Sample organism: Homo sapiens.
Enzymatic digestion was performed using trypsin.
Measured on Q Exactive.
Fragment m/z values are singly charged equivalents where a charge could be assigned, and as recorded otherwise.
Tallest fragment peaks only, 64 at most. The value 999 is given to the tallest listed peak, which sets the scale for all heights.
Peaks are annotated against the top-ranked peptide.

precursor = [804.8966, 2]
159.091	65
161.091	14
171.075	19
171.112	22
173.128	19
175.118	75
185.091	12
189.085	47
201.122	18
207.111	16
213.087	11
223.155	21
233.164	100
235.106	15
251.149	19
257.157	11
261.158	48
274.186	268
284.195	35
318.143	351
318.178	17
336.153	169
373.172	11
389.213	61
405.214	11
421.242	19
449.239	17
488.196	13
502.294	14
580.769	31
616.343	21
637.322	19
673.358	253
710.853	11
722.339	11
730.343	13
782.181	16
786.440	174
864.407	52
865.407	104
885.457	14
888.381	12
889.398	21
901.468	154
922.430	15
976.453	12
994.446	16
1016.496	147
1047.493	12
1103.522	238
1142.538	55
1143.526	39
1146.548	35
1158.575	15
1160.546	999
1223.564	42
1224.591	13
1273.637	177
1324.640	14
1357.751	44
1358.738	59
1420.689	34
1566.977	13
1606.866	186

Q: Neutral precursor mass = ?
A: Neutral mass: 1607.779 Da; formula: (m/z − 1.00728) × 2.

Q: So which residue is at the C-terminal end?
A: It is arginine (R).

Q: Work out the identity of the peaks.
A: 175.12 -> y1+ +R | 274.19 -> y2+ +V | 389.21 -> y3+ +D | 502.29 -> y4+ +I | 616.34 -> y5+ +N | 673.36 -> y6+ +G | 786.44 -> y7+ +I | 901.47 -> y8+ +D | 1016.50 -> y9+ +D | 1103.52 -> y10+ +S | 1160.55 -> y11+ +G | 580.77 -> y11++ | 1273.64 -> y12+ +L | 637.32 -> y12++ | 1420.69 -> y13+ +F | 710.85 -> y13++ | 189.09 -> b2+ +TS | 336.15 -> b3+ +F | 449.24 -> b4+ +L | 257.16 -> y2-NH3+ | 1142.54 -> y11-H2O+ | 1143.53 -> y11-NH3+ | 171.08 -> b2-H2O+ | 318.14 -> b3-H2O+ | 161.09 -> a2+ | 421.24 -> a4+ | 171.11 -> int LG | 207.11 -> int SF-CO | 233.16 -> int FL-CO | 235.11 -> int SF | 261.16 -> int FL | 318.18 -> int FLG | 373.17 -> int LGSD | 405.21 -> int SFLG

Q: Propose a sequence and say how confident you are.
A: TSFLGSDDIGNIDVR
Assignment confidence: near certain, 99%

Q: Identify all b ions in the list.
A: b2, b3 and b4.

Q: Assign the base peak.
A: m/z 1160.546 is identified as y11+, representing the last 11 residues (GSDDIGNIDVR), charge 1+.